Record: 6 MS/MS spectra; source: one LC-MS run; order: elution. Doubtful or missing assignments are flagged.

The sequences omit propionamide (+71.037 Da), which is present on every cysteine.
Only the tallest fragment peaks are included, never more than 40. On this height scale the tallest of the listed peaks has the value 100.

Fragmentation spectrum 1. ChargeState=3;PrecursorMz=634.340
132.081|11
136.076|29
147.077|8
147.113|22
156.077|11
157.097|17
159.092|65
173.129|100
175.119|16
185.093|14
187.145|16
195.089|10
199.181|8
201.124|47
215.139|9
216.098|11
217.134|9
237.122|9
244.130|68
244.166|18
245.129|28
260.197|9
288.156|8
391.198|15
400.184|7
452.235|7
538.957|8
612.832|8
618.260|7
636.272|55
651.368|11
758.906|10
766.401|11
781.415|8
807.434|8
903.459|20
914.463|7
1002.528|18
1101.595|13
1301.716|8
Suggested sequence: SLSPSQSLVVHDVEYLK (99%)
Chemical formula: C85H137N21O28 | Calculated mass: 1899.9942 Da | Matched intensity: 48%
Interpreted peaks: a2 (173.129); b2 (201.124); imm Y (136.076); y1 (147.113); y7 (903.459); y8 (1002.528); internal-SP-CO (157.097); internal-SP (185.093); y9 (1101.595); internal-SQ (216.098); y5 (651.368); y6 (766.401); y13^2+ (758.906); y2 (260.197); b3 (288.156); y11 (1301.716); y14^2+ (807.434); y7^2+ (452.235); internal-SPSQ (400.184)

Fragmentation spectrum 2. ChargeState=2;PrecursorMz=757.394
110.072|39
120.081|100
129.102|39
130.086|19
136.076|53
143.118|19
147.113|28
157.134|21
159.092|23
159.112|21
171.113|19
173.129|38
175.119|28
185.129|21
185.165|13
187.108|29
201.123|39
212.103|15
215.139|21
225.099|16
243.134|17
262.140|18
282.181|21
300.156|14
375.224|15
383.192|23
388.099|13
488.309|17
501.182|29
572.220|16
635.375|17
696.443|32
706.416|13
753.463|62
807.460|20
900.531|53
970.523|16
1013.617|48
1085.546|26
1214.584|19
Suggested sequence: VSLEDYTAFLIDK (99%)
Chemical formula: C70H108N14O23 | Calculated mass: 1512.7712 Da | Matched intensity: 43%
Interpreted peaks: imm F (120.081); imm Y (136.076); y1-H2O (129.102); b2 (187.108); y1 (147.113); y9 (1085.546); b3-H2O (282.181); a2 (159.112); y7 (807.460); y10 (1214.584); y1-NH3 (130.086); y2 (262.140); y5 (635.375); y4 (488.309); y8 (970.523); y3 (375.224); y6 (706.416)

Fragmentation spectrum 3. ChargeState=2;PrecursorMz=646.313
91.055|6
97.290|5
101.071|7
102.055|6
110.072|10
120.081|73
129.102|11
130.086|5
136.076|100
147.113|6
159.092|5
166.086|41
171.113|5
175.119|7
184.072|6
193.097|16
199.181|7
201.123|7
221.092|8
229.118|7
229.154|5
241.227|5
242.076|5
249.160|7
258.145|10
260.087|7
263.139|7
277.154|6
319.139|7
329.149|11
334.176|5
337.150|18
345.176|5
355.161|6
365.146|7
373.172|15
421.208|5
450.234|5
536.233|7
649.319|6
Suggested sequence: IDSGLYLGSGYF (75%)
Interpreted peaks: imm Y (136.076); imm F (120.081); y1 (166.086); internal-GY-CO (193.097); b4 (373.172); y2 (329.149); internal-SGL (258.145); internal-GY (221.092); a2 (201.123); internal-DSG (260.087); internal-GSGY (365.146); b2 (229.118); internal-LY-CO (249.160); internal-LY (277.154); b6 (649.319); b4-H2O (355.161); a4 (345.176); internal-GL (171.113); internal-SGLY (421.208); internal-DSG-H2O (242.076); internal-GLY (334.176)

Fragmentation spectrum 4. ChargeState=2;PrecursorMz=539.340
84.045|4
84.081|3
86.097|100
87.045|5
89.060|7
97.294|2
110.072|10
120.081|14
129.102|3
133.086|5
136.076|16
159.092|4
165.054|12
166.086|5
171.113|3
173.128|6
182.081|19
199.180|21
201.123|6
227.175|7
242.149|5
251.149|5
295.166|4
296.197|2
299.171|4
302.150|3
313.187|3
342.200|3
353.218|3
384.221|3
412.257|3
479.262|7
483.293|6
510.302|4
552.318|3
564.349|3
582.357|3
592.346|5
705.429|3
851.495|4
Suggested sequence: LLDLLHLQL (30%)
Interpreted peaks: imm L/I (86.097); a2 (199.180); imm H (110.072); b2 (227.175); internal-DLLH (479.262); y2-H2O (242.149); internal-LH (251.149); y4 (510.302); imm Q-NH3 (84.045); y7 (851.495); b3 (342.200); b6^2+ (353.218); b6 (705.429)

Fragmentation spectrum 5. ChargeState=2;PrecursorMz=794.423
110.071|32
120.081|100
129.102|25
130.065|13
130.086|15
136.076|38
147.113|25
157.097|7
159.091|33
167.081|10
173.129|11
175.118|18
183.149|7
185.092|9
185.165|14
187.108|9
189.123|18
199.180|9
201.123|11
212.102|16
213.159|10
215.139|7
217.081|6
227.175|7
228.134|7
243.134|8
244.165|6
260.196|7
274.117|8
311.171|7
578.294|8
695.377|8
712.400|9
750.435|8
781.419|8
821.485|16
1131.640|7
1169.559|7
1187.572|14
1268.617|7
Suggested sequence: QGLGASVVSWSDVIVA (60%)
Interpreted peaks: imm W (159.091); y2 (189.123); b12 (1187.572); b8 (712.400); b8-NH3 (695.377); b9-H2O (781.419); b12-H2O (1169.559); b13-H2O (1268.617)

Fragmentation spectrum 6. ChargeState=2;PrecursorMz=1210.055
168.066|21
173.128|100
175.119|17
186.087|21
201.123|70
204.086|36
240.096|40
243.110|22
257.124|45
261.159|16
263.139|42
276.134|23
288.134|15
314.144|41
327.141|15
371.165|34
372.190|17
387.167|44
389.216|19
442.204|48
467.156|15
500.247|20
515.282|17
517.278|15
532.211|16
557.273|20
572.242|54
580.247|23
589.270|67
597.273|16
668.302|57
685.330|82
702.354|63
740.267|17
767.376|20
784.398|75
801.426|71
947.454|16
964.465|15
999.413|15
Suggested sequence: ANQQFLVYCEIDGSGNGWTVF (90%)
Chemical formula: C109H155N27O34S | Calculated mass: 2418.0950 Da | Matched intensity: 45%
Interpreted peaks: b6-NH3 (685.330); b7-NH3 (784.398); b7 (801.426); b5 (589.270); b6 (702.354); b5-NH3 (572.242); b4 (442.204); b3 (314.144); internal-NQQ (371.165); b2 (186.087); internal-QFL (389.216); b8-NH3 (947.454); internal-QQFL (517.278); internal-YCE (467.156)

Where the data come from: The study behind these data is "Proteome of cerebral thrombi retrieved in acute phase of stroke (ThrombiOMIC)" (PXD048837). In terms of species, the sample is from Homo sapiens. Experimental condition: material: cerebral thrombus; clinical group: acute ischemic stroke with large vessel occlusion; treatment: mechanical thrombectomy; extract: gel portion 130-40 kDa, in-gel tryptic digest. The peptides come from proteins digested with trypsin. How were the spectra acquired? On Q Exactive, using HCD.